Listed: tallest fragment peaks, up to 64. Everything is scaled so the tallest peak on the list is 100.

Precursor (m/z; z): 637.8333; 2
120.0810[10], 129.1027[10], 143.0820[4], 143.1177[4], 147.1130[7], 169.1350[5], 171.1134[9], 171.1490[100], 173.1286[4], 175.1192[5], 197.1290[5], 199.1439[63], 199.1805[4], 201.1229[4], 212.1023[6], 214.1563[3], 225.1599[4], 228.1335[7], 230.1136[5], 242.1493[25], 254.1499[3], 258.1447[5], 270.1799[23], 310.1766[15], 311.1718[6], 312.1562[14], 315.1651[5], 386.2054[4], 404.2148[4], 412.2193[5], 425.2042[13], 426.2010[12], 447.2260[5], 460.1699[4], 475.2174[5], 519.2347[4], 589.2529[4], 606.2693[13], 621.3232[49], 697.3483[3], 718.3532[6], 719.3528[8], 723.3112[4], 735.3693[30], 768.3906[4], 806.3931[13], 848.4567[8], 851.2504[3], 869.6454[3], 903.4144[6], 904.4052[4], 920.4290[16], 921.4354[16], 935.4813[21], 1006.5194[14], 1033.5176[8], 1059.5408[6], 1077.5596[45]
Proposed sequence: AGILNSLSDQEK
Reliability: 99%
Not ruled out: -
Theoretical neutral mass: 1273.6514 Da
Mass error: +0.5 ppm
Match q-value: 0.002
Taxon: Olea europaea
Observed mass: 1273.652 Da
Residues whose order the peaks leave open: A1-I3, Q10-E11
What each peak is: 242.1493 is b(3), 921.4354 is y(8) 13C, 920.4290 is y(8), 806.3931 is y(7), 606.2693 is y(5), 129.1027 is y(1)-H2O, 1033.5176 is y(9), 719.3528 is y(6), 147.1130 is y(1), 903.4144 is y(8)-NH3, 258.1447 is y(2)-H2O, 404.2148 is y(3), 589.2529 is y(5)-NH3, 386.2054 is y(3)-H2O, 519.2347 is y(4), 214.1563 is a(3)

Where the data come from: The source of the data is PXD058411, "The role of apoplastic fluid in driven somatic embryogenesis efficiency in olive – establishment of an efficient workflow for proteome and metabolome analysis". Taxon: Olea europaea subsp. europaea. Sample details: strain: cultivar Galega vulgar, embryogenic line; material: conditioned culture medium (secretome). Digestion of the proteins employed trypsin. Data were collected on Orbitrap Exploris 240.